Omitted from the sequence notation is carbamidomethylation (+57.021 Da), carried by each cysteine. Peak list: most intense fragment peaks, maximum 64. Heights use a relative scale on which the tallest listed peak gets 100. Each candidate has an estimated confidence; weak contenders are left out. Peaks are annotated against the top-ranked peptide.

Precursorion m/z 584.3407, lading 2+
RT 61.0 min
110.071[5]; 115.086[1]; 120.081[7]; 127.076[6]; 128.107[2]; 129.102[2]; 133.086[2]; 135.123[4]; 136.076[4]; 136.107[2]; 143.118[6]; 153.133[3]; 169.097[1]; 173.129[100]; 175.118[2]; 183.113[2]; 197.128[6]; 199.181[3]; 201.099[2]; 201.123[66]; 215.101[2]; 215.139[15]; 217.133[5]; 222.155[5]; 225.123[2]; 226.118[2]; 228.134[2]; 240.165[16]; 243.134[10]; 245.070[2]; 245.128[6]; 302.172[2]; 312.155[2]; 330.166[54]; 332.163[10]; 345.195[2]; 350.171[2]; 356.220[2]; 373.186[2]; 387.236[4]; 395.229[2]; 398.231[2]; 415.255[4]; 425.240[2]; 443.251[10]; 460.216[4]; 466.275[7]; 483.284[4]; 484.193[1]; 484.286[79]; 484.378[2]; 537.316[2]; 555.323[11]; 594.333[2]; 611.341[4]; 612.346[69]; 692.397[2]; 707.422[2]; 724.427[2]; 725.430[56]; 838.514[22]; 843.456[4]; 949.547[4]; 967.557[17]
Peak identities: 153.133 y1+ +K(+6), 240.165 y2+ +S, 387.236 y3+ +F, 484.286 y4+ +P, 555.323 y5+ +A, 612.346 y6+ +G, 725.430 y7+ +I, 838.514 y8+ +I, 967.557 y9+ +E, 201.123 b2+ +SL, 330.166 b3+ +E, 443.251 b4+ +I, 135.123 y1-H2O+, 136.107 y1-NH3+, 222.155 y2-H2O+, 466.275 y4-H2O+, 537.316 y5-H2O+, 594.333 y6-H2O+, 707.422 y7-H2O+, 949.547 y9-H2O+, 183.113 b2-H2O+, 312.155 b3-H2O+, 425.240 b4-H2O+, 173.129 a2+, 302.172 a3+, 415.255 a4+, 169.097 internal AP, 215.139 internal LE-CO, 217.133 internal PF-CO, 225.123 internal LE-H2O, 226.118 internal GAP, 243.134 internal LE, 245.128 internal PF, 332.163 internal PFS, 356.220 internal LEI, 373.186 internal GAPF, 120.081 immonium F
Proposed sequence: SLEIIGAPFSK(+6) [99%]
Error: +2.2 ppm
Cleavages seen: 9 of 10
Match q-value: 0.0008
Stretches of unproven order: S1-L2

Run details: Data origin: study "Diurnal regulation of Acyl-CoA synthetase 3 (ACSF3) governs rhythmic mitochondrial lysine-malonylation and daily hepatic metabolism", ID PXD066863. In terms of species, the sample is from Mus musculus. Sample details: material: liver; genotype: Acsf3 knockdown (sh-Acsf3); time: 21 hour; extract: anti-malonyl-lysine antibody enrichment; spike-in: heavy SILAC liver reference mix. The peptides result from digestion with trypsin. Fragmentation was carried out by HCD, with Orbitrap Exploris 480 as the instrument.